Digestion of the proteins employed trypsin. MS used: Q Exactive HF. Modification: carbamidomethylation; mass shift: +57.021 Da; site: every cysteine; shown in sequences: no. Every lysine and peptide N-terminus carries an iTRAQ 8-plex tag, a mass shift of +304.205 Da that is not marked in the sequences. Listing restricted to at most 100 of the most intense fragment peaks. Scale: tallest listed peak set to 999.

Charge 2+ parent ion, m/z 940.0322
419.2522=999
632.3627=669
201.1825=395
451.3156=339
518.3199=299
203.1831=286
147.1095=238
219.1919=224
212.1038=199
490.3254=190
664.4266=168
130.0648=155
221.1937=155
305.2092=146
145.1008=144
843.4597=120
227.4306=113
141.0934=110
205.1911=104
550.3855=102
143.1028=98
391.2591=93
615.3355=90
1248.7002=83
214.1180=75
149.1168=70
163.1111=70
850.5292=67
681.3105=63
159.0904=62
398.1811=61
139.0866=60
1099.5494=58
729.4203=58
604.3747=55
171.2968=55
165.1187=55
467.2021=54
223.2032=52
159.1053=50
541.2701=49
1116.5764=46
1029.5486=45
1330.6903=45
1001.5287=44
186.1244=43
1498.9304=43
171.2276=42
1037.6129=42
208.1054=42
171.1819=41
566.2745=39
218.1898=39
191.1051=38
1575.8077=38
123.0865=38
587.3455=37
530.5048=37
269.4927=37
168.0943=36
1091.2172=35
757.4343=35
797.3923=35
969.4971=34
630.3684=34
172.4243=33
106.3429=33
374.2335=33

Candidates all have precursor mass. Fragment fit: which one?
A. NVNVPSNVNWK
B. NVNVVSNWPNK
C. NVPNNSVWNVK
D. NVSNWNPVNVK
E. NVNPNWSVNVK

Best fit: E
Matched b and y ions by option: 5 for A, 4 for B, 8 for C, 6 for D and 11 for E.

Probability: 0.99
Peak identities:
mz,ion
451.3156,y1
550.3855,y2
664.4266,y3
850.5292,y5
419.2522,b1
518.3199,b2
632.3627,b3
729.4203,b4
843.4597,b5
1029.5486,b6
1116.5764,b7
615.3355,b3-NH3
1099.5494,b7-NH3
391.2591,a1
490.3254,a2
604.3747,a3
186.1244,internal VN-CO
212.1038,internal NP
214.1180,internal VN
398.1811,internal PNW
159.0904,imm(W)
305.2092,whole tag